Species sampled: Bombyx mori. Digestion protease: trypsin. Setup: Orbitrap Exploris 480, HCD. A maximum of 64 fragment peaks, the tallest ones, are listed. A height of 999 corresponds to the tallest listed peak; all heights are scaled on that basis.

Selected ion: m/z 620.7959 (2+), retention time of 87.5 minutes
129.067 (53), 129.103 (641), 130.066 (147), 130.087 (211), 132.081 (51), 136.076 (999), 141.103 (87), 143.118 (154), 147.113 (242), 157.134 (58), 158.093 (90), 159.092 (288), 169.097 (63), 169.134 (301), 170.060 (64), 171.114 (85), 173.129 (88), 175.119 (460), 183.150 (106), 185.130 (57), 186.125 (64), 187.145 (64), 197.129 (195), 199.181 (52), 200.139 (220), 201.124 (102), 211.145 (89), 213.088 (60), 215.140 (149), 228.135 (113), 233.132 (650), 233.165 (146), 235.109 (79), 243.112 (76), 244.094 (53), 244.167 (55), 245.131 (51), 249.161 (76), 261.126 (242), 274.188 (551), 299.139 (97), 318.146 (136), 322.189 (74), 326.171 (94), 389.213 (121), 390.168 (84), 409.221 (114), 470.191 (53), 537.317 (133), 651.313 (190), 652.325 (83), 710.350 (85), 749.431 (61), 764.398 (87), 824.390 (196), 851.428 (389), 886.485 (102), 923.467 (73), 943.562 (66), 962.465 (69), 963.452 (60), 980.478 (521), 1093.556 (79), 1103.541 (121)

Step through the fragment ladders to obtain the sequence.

The precursor at m/z 620.7959 with charge 2+ has a neutral mass of 1239.577 Da.

y ladder as read from the C-terminus, with water plus a proton (19.018) as the base:
y1 175.119: +156.101 = R
y2 274.188: +99.069 = V
y3 389.213: +115.025 = D
y5 651.313: +262.100 = a gap that fits D + F, or M + M (order open)
y6 764.398: +113.085 = L/I
y7 851.428: +87.030 = S
y8 980.478: +129.050 = E
y9 1093.556: +113.078 = L/I
Remaining mass between the last y ion and MH+: 147.03 = M(+15.99)

b series (read from the N-terminus; start 1.007, a proton):
b2 261.126: +260.119 = a gap that fits L/I + M(+15.99), or P + Y (order open)
b3 390.168: +129.042 = E

Combined: M[+15.9949]LESL{262.100}DVR. These steps give only the mass of each gap. Leu and Ile weigh the same, so both are written L.

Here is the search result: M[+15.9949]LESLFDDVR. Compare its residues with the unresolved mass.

- FD: calculated 262.095, observed 262.100
Calculated mass 1239.581 Da; observed 1239.577 Da.

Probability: 99%
What each peak is:
a2	233.132
y2	274.188
y8	980.478
y1	175.119
y7	851.428
b2	261.126
b2-CH4SO	197.129
y5	651.313
y3	389.213
b3-CH4SO	326.171
y1-NH3	158.093
y6	764.398
b3	390.168
y9	1093.556
b2-H2O	243.112
y8-H2O	962.465
y8-NH3	963.452